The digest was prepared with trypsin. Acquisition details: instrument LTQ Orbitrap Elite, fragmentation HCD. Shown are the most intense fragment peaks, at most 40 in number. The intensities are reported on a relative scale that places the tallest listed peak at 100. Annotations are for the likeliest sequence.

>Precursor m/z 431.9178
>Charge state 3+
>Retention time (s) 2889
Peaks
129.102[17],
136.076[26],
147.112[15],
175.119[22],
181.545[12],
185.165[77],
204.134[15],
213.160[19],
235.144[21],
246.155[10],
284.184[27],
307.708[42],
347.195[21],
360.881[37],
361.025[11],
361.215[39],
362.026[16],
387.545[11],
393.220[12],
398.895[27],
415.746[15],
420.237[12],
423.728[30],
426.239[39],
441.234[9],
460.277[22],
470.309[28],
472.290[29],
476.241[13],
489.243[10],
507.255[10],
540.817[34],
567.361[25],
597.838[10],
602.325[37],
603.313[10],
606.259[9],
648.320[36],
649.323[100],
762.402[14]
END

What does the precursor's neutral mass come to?
1292.732 Da, the result of (m/z minus 1.00728) times 3.

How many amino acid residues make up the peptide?
11 residues.

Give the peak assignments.
175.119 is y1+ | 307.708 is y5++ | 415.746 is y7++ | 472.290 is y8++ | 540.817 is y9++ | 360.881 is y9+++ | 597.838 is y10++ | 398.895 is y10+++ | 426.239 is precursor-NH3+++ | 361.215 is y9+++ 13C

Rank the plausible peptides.
VNHLTDGIIRR
Probability correct: 99%
Other contenders: none